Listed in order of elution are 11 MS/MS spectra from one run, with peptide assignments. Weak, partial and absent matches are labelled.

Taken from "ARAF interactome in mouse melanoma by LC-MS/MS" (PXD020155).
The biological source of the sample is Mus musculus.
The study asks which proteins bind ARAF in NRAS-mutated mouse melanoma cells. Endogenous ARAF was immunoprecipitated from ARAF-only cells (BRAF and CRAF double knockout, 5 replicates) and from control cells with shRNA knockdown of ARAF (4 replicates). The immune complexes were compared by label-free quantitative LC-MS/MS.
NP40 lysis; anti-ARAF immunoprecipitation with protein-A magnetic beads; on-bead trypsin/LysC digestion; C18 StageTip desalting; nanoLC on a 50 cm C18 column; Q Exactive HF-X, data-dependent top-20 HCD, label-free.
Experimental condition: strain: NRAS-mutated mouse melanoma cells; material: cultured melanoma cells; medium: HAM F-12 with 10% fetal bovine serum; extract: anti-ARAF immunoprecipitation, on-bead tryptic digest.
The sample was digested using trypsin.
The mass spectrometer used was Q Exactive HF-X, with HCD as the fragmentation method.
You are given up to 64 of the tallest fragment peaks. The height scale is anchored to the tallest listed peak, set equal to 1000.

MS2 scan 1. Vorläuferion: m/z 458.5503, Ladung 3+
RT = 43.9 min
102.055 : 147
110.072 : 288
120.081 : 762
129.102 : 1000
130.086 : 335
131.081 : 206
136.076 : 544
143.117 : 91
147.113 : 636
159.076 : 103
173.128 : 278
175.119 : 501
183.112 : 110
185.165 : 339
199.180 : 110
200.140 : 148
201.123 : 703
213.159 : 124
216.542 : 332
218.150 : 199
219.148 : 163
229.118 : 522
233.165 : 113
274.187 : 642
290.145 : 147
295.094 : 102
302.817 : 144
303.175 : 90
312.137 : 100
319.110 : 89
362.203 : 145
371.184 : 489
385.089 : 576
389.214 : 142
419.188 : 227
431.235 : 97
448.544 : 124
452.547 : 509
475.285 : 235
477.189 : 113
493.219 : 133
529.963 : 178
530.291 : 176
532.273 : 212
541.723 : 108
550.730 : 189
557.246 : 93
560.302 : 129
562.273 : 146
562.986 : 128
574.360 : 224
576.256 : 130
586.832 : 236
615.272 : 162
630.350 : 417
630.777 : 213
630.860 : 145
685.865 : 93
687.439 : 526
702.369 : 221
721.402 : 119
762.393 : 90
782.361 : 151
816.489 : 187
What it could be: {"LFNLSKEDDVR plus a calcium ion in place of two protons (+37.947 Da), site not determined": "90%"}
Taxon: Mus musculus
Assignments: 120.08 = imm F; 175.12 = y1; 233.17 = a2; 274.19 = y2; 389.21 = y3; 452.55 = parent-H2O+++; 493.22 = b8++; 541.72 = b9-H2O++; 550.73 = b9++; 557.25 = y9++; 630.78 = y10++

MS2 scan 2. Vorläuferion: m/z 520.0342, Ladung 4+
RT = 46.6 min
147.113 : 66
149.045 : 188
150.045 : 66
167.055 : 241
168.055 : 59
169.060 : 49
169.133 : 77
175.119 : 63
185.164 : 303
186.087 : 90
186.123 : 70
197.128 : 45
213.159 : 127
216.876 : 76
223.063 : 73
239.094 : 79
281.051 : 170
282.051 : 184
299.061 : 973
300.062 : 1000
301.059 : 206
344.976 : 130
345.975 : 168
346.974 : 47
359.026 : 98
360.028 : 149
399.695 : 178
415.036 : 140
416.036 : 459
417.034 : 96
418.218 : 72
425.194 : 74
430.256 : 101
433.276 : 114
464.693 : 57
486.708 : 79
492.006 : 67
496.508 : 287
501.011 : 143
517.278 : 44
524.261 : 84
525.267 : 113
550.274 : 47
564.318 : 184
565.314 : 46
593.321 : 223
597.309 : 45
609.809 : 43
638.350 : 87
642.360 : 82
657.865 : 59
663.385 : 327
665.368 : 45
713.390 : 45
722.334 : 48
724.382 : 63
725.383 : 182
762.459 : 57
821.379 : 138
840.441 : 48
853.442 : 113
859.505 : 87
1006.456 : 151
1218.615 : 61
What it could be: {"LVANPSHLEAADPVVMGKTK": "90%"}
Explained intensity: 17%
Taxon: Mus musculus
Specificity: one end was not made by the enzyme
Stretches of unproven order: L1-V2, A3-N4, P5-D12, G17-T19
Assignments: 147.11 = y1; 185.16 = a2; 213.16 = b2; 430.26 = y8++; 433.28 = y4; 564.32 = y5; 609.81 = b12++; 663.39 = y6; 762.46 = y7; 840.44 = y16++; 859.51 = y8; 1218.62 = b12

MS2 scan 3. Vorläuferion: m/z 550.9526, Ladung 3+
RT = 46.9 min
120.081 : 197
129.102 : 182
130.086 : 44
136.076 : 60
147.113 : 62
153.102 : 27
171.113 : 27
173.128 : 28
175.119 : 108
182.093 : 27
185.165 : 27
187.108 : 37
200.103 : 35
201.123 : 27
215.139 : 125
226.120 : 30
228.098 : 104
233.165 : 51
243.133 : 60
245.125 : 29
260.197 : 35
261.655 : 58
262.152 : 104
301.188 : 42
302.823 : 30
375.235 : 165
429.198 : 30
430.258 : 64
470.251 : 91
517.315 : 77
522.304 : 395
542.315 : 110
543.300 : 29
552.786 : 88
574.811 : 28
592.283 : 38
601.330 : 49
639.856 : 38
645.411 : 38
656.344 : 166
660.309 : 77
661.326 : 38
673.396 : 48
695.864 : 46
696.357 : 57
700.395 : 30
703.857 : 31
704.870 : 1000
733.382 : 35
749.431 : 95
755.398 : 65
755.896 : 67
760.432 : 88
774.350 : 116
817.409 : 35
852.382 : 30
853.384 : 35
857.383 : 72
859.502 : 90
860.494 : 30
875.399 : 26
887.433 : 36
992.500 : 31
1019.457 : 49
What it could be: {"SRGSFGMQVVSVGGPGK selected as M+1": "75%", "another sequence or form": "25%"}
Assignments: 120.08 = imm F; 129.10 = y1-H2O; 130.09 = y1-NH3; 147.11 = y1; 187.11 = y2-NH3; 301.19 = y3; 592.28 = b6; 601.33 = y7; 700.40 = y8; 703.86 = y15++

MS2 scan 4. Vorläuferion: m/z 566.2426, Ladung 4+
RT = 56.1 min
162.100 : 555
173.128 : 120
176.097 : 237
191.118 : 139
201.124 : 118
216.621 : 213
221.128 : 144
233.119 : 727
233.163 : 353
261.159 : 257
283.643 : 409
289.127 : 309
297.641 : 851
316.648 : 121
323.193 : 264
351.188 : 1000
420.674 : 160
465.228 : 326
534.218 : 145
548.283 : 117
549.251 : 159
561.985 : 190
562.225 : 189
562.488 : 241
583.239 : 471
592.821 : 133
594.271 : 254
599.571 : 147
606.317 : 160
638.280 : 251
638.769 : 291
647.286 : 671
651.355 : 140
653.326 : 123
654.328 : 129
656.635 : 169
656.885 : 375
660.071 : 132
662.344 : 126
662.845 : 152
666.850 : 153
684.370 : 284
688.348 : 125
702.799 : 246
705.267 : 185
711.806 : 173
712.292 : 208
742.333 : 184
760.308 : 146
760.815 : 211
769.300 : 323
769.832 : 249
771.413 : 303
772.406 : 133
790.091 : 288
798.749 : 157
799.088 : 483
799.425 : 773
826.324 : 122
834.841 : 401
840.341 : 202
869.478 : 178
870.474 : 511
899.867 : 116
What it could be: unassigned

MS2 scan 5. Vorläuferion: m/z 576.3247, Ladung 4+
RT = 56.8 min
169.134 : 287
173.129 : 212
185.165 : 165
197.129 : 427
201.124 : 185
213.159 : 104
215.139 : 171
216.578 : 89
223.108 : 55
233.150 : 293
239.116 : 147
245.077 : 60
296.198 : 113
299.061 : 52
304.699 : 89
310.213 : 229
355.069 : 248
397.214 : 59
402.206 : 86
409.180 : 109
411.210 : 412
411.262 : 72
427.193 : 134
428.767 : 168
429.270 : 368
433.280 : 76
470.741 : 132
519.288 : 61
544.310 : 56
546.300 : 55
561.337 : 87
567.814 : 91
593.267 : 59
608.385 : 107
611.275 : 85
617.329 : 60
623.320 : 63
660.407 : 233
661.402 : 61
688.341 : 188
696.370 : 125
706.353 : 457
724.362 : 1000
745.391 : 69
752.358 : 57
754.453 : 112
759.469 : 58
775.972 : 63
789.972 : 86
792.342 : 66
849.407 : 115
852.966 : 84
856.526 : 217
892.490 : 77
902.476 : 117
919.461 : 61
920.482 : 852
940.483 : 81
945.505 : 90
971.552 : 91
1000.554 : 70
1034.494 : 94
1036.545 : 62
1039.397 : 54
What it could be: {"LSLVANPSHLEAVDPVVQGKTK": "90%"}
Explained intensity: 18%
Taxon: Mus musculus
Specificity: one end was not made by the enzyme
Stretches of unproven order: L1-S2, L3-V4, A5-N6, P7-V13, G19-K22
Assignments: 173.13 = a2; 201.12 = b2; 296.20 = b3-H2O; 428.77 = y8++; 433.28 = y4; 544.31 = y5-NH3; 561.34 = y5; 660.41 = y6; 759.47 = y7; 852.97 = y16++; 856.53 = y8; 902.48 = b9-NH3; 945.51 = y18++; 971.55 = y9

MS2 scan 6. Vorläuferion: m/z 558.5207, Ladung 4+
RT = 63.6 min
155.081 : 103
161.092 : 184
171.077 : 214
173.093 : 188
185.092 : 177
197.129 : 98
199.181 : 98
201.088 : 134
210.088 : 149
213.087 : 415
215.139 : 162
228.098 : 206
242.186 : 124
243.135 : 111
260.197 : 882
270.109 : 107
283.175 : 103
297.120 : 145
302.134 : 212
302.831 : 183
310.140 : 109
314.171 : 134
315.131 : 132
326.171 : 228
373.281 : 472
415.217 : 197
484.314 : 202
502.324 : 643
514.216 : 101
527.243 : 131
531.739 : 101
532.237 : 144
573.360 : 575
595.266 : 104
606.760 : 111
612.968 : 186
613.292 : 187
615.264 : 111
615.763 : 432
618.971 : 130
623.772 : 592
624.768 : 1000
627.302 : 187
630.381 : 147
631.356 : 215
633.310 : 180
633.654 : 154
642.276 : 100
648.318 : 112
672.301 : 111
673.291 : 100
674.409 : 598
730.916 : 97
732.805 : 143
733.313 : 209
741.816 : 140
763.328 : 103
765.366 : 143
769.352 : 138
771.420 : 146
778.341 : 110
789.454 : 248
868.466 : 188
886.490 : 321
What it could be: {"GSTSPDLLMHQGPPDTAEIIK with an aluminium ion in place of three protons (+23.958 Da) (unlocalised)": "40%", "another sequence or form": "60%"}
Assignments: 155.08 = internal GP; 173.09 = internal TA; 185.09 = internal SP; 201.09 = internal AE; 213.09 = internal PD; 215.14 = internal EI-CO; 228.10 = b3-H2O; 242.19 = y2-H2O; 243.14 = internal EI; 260.20 = y2; 302.13 = internal TAE; 310.14 = internal PPD; 314.17 = internal AEI; 315.13 = b4-H2O; 373.28 = y3; 415.22 = internal TAEI; 484.31 = y4-H2O; 502.32 = y4; 514.22 = internal PDTAE; 573.36 = y5; 615.76 = b12-H2O++; 624.77 = b12++; 627.30 = internal PDTAEI; 633.65 = y17+++; 673.29 = b13++; 674.41 = y6; 771.42 = y7-H2O; 886.49 = y8

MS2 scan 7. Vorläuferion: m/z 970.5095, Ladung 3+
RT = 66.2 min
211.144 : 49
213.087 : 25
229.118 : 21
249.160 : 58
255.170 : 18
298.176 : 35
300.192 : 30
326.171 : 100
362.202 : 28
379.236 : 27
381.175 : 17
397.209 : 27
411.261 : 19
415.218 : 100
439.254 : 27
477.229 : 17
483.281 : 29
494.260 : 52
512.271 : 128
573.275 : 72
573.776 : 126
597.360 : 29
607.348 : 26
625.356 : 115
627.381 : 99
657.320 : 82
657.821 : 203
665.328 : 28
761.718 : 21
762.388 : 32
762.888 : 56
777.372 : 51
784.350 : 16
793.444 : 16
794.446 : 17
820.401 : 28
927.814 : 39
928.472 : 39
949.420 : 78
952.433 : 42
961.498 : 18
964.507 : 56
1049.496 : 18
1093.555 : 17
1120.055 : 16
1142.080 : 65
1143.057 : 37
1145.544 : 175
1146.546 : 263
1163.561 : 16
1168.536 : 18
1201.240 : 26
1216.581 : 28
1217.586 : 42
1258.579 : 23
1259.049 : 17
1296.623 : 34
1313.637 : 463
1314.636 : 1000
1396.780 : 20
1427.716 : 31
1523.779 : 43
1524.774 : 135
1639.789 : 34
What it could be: unassigned

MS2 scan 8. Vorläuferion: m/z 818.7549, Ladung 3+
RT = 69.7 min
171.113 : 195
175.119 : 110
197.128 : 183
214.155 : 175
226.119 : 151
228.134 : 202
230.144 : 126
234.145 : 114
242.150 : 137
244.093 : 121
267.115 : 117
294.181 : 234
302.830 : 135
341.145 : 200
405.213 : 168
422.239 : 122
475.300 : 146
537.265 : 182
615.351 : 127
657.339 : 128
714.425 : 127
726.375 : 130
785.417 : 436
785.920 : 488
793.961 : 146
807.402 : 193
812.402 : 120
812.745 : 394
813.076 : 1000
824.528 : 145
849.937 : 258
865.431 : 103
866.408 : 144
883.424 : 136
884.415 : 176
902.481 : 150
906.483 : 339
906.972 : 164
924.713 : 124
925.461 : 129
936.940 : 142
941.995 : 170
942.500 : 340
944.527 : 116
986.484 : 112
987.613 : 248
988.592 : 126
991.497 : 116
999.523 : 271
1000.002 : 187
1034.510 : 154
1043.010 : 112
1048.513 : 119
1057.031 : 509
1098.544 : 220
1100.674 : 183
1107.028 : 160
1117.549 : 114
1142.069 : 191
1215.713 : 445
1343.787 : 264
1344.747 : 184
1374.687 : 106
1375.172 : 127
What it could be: {"GLGLDDALEPRQASQGMVGQLAAR selected as M+1": "99%"}
Explained intensity: 43%
Taxon: Mus musculus
Stretches of unproven order: G1-L2, P10-Q15, G16-M17, G19-A23
Assignments: 171.11 = b2; 175.12 = y1; 228.13 = b3; 615.35 = y6; 714.43 = y7; 785.42 = y15++; 785.92 = y15++ 13C; 812.75 = parent-NH3+++; 813.08 = parent-NH3+++ 13C; 849.94 = y16++; 902.48 = y9; 906.48 = y17++; 942.00 = y18++; 942.50 = y18++ 13C; 999.52 = y19++; 1048.51 = y20-NH3++; 1057.03 = y20++; 1142.07 = y22++

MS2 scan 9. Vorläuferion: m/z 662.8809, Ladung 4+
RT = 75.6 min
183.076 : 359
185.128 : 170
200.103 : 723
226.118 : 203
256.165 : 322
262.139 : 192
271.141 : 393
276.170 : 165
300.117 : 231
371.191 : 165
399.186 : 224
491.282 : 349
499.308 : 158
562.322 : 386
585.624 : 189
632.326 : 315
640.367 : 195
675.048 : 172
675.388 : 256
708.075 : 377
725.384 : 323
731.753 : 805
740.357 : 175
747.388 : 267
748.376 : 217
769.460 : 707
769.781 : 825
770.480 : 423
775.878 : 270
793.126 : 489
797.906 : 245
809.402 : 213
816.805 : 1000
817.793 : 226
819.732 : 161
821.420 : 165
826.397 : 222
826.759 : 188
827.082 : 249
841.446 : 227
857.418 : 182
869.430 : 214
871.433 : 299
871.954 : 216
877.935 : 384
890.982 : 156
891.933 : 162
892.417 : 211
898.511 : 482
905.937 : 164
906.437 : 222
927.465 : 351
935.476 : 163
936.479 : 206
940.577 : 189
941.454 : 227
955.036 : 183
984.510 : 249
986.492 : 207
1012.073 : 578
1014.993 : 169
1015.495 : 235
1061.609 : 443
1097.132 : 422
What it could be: {"AQAALAVNISAARGLQDVLRTNLGPK selected as M+1": "90%"}
Explained intensity: 36%
Taxon: Mus musculus
Stretches of unproven order: A1-Q2, A4-L5, N8-I9, S10-D17, V18-K26
Assignments: 183.08 = b2-NH3; 200.10 = b2; 256.17 = internal AAL; 271.14 = b3; 499.31 = y9++; 675.05 = y19+++; 675.39 = y19+++ 13C; 708.08 = y20+++; 731.75 = y21+++; 793.13 = y23+++; 816.81 = y24+++; 898.51 = y17++; 1012.07 = y19++; 1061.61 = y20++; 1097.13 = y21++

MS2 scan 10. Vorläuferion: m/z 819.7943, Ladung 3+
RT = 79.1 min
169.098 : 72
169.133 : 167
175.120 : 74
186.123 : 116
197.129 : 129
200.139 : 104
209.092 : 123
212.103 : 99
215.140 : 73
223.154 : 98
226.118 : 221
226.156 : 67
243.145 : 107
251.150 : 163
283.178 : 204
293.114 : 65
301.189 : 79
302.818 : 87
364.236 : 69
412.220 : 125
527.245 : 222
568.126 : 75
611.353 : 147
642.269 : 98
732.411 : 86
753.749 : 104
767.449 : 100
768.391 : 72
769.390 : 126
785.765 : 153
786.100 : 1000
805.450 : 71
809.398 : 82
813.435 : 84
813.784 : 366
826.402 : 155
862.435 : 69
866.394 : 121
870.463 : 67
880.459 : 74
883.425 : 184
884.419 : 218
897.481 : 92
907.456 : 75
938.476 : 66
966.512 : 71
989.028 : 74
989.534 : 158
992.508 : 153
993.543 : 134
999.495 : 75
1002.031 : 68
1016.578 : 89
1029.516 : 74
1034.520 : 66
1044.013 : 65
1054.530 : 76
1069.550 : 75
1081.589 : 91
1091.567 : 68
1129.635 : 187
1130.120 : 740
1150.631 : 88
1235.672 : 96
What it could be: {"RALIAGGGAPEIELALRLTEYSR selected as M+1": "90%"}
Explained intensity: 24%
Taxon: Mus musculus
Stretches of unproven order: A2-I4, G6-A9, P10-E11, I12-E13, L14-R17, L18-E20, Y21-S22
Assignments: 175.12 = y1; 226.12 = internal GAP; 283.18 = b6-NH3++; 611.35 = y10++; 732.41 = y12++; 767.45 = b9; 768.39 = y6; 769.39 = y6 13C; 813.78 = parent-NH3+++; 907.46 = y7-NH3; 966.51 = y18++; 993.54 = b11; 1002.03 = y19++; 1016.58 = b20++; 1091.57 = y9-NH3; 1150.63 = y22++; 1235.67 = b13

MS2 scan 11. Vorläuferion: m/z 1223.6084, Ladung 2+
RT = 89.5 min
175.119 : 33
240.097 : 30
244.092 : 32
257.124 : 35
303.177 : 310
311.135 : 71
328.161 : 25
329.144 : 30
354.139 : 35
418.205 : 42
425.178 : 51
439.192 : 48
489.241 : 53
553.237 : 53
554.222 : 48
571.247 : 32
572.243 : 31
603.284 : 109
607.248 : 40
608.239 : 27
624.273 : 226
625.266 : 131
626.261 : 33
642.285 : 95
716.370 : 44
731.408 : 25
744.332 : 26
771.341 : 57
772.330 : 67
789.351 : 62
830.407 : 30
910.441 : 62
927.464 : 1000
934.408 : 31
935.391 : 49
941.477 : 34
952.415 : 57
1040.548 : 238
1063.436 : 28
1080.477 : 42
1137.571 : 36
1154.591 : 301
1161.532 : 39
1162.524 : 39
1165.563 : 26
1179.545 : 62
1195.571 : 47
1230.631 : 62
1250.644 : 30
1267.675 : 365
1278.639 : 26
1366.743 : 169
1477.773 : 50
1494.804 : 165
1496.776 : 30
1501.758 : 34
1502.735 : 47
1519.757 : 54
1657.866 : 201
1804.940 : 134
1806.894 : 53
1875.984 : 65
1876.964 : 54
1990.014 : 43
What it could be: {"QAQELARSYGIPFIETS(ph)AKTR": "20%", "QAQELARS(ph)YGIPFIETSAKTR": "5%", "QAQELARSYGIPFIETSAKT(ph)R": "5%", "QAQELARSYGIPFIET(ph)SAKTR": "5%", "another sequence or form": "65%"}
Assignments (first sequence): 175.12 = y1; 311.14 = b3-NH3; 328.16 = b3; 439.19 = b4-H2O; 625.27 = y5-NH3; 642.29 = y5; 1804.94 = b16; 1876.96 = y16; 1990.01 = y17